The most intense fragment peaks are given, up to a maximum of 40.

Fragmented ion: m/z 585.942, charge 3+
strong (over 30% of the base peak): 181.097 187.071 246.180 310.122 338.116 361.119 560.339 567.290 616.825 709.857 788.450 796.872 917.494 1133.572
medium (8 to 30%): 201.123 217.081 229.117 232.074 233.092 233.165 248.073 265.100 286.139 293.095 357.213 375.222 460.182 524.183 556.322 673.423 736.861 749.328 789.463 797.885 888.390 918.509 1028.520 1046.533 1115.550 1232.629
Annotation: 246.180 (y2), 375.222 (y3), 560.339 (y5), 673.423 (y6), 788.450 (y7), 917.494 (y8), 1046.533 (y9), 1133.572 (y10), 567.290 (y10++), 1232.629 (y11), 616.825 (y11++), 709.857 (y13++), 796.872 (y14++), 338.116 (b2), 524.183 (b4), 357.213 (y3-H2O), 1028.520 (y9-H2O), 1115.550 (y10-H2O), 310.122 (a2), 187.071 (internal GE), 201.123 (internal EV-CO), 217.081 (internal SE), 229.117 (internal EV), 232.074 (internal C(pam)G), 286.139 (internal GEV), 361.119 (internal C(pam)GE)
Candidates:
1) YC(pam)GEVSEEDIGKEVK - fairly high, 90%
Formula: C74H118N18O29S; Calculated monoisotopic mass: 1754.8033 Da; Intensity explained: 78%; Backbone bonds with an ion: 11 of 14; Taxon: Aquifex aeolicus; Precursor neutral mass: 1754.804 Da; Order not fixed by the main ion series: G3-E4, G11-K12, V14-K15

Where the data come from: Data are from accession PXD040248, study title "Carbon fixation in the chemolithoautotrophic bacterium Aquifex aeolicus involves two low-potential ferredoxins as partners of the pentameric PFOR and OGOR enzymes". Organism: Aquifex aeolicus. Recorded for this sample: strain: VF5; material: cells; medium: SME mineral medium with H2/CO2 and thiosulfate; time: late exponential phase; extract: soluble fraction. The enzyme used for digestion was trypsin. MS2 spectra: HCD, acquired on Q Exactive.